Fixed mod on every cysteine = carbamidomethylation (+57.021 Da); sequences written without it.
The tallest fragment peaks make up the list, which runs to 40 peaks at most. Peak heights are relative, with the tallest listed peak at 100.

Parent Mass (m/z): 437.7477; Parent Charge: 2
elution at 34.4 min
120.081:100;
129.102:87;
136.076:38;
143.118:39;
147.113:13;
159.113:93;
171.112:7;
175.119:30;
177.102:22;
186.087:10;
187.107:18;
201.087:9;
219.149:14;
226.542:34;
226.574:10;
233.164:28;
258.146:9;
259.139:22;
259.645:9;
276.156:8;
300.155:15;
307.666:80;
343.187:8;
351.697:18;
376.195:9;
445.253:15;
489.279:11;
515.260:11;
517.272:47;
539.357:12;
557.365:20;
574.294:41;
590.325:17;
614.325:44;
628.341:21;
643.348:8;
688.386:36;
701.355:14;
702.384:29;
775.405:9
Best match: SVAEVLEK - fairly confident
Modifications: none; Formula: C38H67N9O14; Calculated monoisotopic mass: 873.4807 Da; Precursor error: +0.1 ppm; Cleavages seen: 4 of 7; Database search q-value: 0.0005; Protein: NADH:ubiquinone oxidoreductase 27 kD subunit (Ferpe_2012, H9UEW6); Location: 8-15; Species: Fervidobacterium pennivorans; Neutral mass: 873.481 Da; Residues whose order the peaks leave open: S1-V2, E4-L6
Ion assignments:
ion	m/z
a2	159.11
y1-18	129.10
y6	688.39
b2	187.11
y1	147.11
b3	258.15
y2	276.16

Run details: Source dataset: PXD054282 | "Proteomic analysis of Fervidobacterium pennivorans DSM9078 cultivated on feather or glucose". Taxon: Fervidobacterium pennivorans DSM 9078. Sample conditions: strain: DSM 9078; genome: CP003260. The protease here was trypsin. For these measurements the instrument was Orbitrap Exploris 480.